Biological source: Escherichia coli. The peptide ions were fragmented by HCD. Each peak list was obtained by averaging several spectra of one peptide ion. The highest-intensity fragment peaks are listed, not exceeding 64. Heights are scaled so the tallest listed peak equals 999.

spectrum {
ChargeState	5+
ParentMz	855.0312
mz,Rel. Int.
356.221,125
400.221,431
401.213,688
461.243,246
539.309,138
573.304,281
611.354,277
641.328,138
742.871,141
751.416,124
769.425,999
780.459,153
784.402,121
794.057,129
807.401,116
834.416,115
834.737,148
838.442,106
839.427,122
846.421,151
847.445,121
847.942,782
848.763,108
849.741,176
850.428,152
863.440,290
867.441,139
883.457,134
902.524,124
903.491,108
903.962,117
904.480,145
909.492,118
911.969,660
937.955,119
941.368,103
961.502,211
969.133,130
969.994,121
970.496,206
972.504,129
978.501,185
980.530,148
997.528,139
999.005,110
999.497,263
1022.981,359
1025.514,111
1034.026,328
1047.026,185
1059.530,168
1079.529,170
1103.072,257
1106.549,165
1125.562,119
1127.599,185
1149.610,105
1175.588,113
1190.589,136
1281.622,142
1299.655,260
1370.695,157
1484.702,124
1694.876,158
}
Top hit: GQQYKDGKFTQPFSLVNQPDAVGAPINAGDFAEQINHIR
Match confidence: 90%
Not ruled out: none in contention
PTMs: none
Formula: C190H288N54O59
Calculated monoisotopic mass: 4270.1196 Da
Share of listed intensity explained: 41%
Order not shown by the fragments: G1-Q11, P12-L15, V16-N17, P19-A21, P25-I26, G29-D30, Q34-I35, N36-R39
Assignments: 539.309 (y4) | 641.328 (b11++) | 742.871 (y13++) | 780.459 (y6) | 839.427 (y15-NH3++) | 847.942 (y15++) | 863.440 (b15++) | 883.457 (y16++) | 903.962 (b16-H2O++) | 909.492 (y7) | 911.969 (y17++) | 961.502 (y18++) | 969.994 (b17++) | 970.496 (b17++ isotope) | 980.530 (y8) | 997.528 (y28+++) | 1025.514 (b18-NH3++) | 1034.026 (b18++) | 1103.072 (y21++) | 1127.599 (y9) | 1175.588 (b21++) | 1281.622 (b11) | 1299.655 (y11) | 1370.695 (y12) | 1694.876 (y15)